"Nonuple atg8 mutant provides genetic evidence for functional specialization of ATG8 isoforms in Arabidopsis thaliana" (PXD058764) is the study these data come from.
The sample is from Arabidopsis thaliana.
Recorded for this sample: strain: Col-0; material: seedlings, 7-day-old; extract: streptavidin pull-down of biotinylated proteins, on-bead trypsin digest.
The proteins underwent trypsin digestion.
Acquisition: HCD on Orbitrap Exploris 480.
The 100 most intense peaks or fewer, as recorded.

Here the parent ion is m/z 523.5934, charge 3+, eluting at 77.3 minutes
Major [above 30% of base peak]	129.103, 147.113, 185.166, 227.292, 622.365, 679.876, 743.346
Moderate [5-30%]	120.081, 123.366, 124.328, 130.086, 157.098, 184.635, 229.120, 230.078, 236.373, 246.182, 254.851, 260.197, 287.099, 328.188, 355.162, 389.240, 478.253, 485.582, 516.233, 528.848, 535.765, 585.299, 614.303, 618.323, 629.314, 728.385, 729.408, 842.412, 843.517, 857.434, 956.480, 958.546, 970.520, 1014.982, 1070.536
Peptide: DNGIVDLVEHTSNR 99%
Formula: C64H105N21O25 | Error: -0.4 ppm | Backbone bonds with an ion: 8 of 13 | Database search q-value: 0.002 | Measured neutral mass: 1567.758 Da | Stretches of unproven order: D1-N2, H10-R14
Peak annotations:
b2 230.078
b3 287.099
y8(2+) 478.253
y9(2+) 535.765
y10(2+) 585.299
y5 614.303
y6 743.346
y7 842.412
y9 1070.536